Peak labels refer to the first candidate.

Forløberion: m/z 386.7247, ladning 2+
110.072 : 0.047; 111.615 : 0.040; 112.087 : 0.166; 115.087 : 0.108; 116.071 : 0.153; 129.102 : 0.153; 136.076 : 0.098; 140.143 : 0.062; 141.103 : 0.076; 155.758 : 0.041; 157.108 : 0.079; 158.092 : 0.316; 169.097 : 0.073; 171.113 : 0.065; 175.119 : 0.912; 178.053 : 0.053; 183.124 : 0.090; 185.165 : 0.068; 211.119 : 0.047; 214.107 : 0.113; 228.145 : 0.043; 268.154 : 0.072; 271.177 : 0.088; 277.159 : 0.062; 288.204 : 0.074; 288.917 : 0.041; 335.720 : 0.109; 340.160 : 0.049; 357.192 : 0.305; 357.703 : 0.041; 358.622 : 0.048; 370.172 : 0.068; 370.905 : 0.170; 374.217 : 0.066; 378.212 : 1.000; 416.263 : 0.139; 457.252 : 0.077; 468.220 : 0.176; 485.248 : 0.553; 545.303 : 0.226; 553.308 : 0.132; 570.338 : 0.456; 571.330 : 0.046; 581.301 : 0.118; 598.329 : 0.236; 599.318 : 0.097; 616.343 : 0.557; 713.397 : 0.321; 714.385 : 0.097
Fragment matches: 175.12 is y1, 288.20 is y2, 545.30 is y5, 616.34 is y6, 228.15 is b2, 485.25 is b5, 598.33 is b6, 157.11 is y1-H2O, 158.09 is y1-NH3, 271.18 is y2-NH3, 599.32 is y6-NH3, 211.12 is b2-NH3, 468.22 is b5-NH3, 581.30 is b6-NH3, 457.25 is a5, 570.34 is a6, 378.21 is precursor-NH3^2, 112.09 is imm R-NH3
Assignment: RAAADIR - probable
Modified residues: none | Calculated mass: 771.4351 Da | Backbone bonds with an ion: 4 of 6 | Precursor neutral mass: 771.435 Da | Specificity: one end was not made by the enzyme | Residues whose order the peaks leave open: A3-D5

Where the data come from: The protease here was trypsin. Instrument: Q Exactive (fragmentation by HCD).